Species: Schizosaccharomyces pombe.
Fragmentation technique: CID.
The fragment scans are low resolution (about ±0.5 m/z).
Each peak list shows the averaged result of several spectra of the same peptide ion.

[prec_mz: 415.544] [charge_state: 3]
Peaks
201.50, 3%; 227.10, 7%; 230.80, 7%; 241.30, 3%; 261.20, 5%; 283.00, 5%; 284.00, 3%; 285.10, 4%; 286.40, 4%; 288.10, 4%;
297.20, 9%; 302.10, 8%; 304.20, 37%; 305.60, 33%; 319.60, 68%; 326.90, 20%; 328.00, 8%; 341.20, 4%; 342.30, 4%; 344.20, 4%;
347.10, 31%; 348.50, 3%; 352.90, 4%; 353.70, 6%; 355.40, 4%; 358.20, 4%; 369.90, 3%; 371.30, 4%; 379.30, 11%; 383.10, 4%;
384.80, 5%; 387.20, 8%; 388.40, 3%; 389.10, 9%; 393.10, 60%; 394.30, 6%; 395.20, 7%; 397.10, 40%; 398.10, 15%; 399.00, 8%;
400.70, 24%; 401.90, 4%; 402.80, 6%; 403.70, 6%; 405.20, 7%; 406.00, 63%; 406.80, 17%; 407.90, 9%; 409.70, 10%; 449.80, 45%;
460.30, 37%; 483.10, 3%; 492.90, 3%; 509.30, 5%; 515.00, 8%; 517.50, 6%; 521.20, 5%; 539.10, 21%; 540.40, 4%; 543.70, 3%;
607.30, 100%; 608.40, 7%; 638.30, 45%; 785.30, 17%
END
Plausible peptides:
  HTNWVFLDGR, 98%
PTMs: none
Chemical formula: C57H81N17O15
Explained intensity: 52%
Backbone bonds with an ion: 4 of 9
Protein: C-22 sterol desaturase ERG5 (erg5, O13820)
Location: 130-139
Taxon: Schizosaccharomyces pombe
Stretches of unproven order: H1-W4, D8-R10
Fragment annotation: 607.30 y5 | 319.60 b5²⁺ | 393.10 b6²⁺ | 638.30 b5 | 449.80 b7²⁺ | 304.20 y5²⁺ | 460.30 y4 | 347.10 y3 | 539.10 b4 | 785.30 b6 | 409.70 parent-H2O³⁺ | 608.40 y5 M+1 | 353.70 y6²⁺ | 521.20 b4-H2O